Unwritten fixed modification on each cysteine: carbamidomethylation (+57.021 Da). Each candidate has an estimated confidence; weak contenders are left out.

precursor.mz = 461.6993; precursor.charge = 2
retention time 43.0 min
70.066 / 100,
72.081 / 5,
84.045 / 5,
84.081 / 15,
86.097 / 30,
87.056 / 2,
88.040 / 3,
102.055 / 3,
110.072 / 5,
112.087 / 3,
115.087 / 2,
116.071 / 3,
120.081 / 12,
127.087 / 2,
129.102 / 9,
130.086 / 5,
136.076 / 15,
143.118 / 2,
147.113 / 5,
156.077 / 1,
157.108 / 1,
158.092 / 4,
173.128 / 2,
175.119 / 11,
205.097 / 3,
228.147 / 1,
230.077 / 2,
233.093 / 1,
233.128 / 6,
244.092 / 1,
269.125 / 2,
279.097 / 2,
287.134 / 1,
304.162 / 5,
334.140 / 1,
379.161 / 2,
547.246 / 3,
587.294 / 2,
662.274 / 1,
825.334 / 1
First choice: PYDNEER - probable, 90%
Modified residues: none
Calculated monoisotopic mass: 921.3828 Da
Precursor mass error: +1.3 ppm
Share of listed intensity explained: 61%
Bonds covered: 5 of 6
Observed mass: 921.384 Da
Peptide ends: one end was not made by the enzyme
Residues the ladder does not order: N4-E5
Peaks accounted for: 70.066 (imm(P)), 84.045 (imm(E-H2O)), 87.056 (imm(N)), 88.040 (imm(D)), 102.055 (imm(E)), 112.087 (imm(R-NH3)), 136.076 (imm(Y)), 157.108 (y(1)-H2O), 158.092 (y(1)-NH3), 175.119 (y(1)), 230.077 (int DN), 233.128 (a(2)), 244.092 (int NE), 279.097 (int YD), 287.134 (y(2)-NH3), 304.162 (y(2)), 547.246 (y(4)), 662.274 (y(5)), 825.334 (y(6))

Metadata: The digest was prepared with trypsin. Fragmentation: HCD.